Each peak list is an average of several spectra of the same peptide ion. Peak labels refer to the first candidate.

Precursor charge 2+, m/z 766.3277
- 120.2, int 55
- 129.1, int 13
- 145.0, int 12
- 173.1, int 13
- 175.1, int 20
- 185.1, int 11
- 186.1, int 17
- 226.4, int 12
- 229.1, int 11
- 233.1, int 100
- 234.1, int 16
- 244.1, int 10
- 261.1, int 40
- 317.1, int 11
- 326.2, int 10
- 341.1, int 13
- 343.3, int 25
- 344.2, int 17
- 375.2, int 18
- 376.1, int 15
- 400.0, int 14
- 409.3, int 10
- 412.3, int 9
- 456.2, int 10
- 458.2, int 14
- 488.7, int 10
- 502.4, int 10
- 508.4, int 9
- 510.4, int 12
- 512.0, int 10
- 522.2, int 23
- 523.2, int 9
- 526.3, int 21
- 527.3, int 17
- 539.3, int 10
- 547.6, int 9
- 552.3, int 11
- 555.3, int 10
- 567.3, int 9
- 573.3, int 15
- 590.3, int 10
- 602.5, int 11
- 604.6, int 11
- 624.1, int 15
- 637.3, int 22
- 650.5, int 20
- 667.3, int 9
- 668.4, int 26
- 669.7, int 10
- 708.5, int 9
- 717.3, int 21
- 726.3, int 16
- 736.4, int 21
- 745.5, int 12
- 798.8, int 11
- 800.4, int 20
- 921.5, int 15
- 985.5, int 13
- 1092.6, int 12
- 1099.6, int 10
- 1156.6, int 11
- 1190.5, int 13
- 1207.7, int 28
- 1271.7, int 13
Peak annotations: 375.2 is y3, 522.2 is y4, 637.3 is y5, 800.4 is y6, 985.5 is y8, 1099.6 is y9, 1156.6 is y10, 129.1 is y1-H2O, 233.1 is a2, 244.1 is y2-NH3 or b2-NH3, 261.1 is y2 or b2, 523.2 is y4+i
Likeliest peptide: FLDGNGQYDM[Oxidation]NNK (almost certain)
Mods: oxidation on M10 | Formula: C64H94N18O24S | Calculated monoisotopic mass: 1530.6409 Da | Explained intensity: 28% | Backbone bonds with an ion: 7 of 12

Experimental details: Material from Zea mays was analysed. Fragmentation = HCD. Low-resolution MS/MS; allow 0.5 m/z on fragment masses.